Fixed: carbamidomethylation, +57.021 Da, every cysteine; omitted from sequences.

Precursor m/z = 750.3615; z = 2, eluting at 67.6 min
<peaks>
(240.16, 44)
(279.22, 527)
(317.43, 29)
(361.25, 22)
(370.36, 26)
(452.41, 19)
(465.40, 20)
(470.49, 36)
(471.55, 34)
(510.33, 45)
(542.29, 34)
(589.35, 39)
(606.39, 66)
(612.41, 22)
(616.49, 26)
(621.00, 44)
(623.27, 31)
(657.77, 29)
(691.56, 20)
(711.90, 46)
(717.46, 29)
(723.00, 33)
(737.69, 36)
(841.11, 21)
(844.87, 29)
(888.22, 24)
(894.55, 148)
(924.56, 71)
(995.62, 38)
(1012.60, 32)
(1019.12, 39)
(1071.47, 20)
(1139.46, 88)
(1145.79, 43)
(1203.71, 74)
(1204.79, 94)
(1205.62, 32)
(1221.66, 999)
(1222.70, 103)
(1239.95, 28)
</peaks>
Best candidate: FNVSGTPQQYVPY
Reliability: 0.80
Labelled peaks: 279.22 (y2+) | 361.25 (b3+) | 589.35 (b6-NH3+) | 606.39 (b6+) | 894.55 (y7+) | 995.62 (y8+) | 1139.46 (y10+) | 1203.71 (b11-H2O+) | 1204.79 (b11-NH3+) | 1205.62 (b11-NH3+ iso1) | 1221.66 (b11+) | 1222.70 (b11+ iso1)

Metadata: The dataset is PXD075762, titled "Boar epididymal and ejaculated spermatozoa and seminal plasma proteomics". This one is from Sus scrofa domesticus. Recorded for this sample: strain: Pietrain; material: epididymal spermatozoa; health: mature fertile; fraction: gel band 17; extract: SDS extraction, SDS-PAGE in-gel tryptic digest. Proteins were digested with trypsin. Instrument: LTQ Orbitrap Velos, CID. Low-resolution MS/MS; allow 0.5 m/z on fragment masses.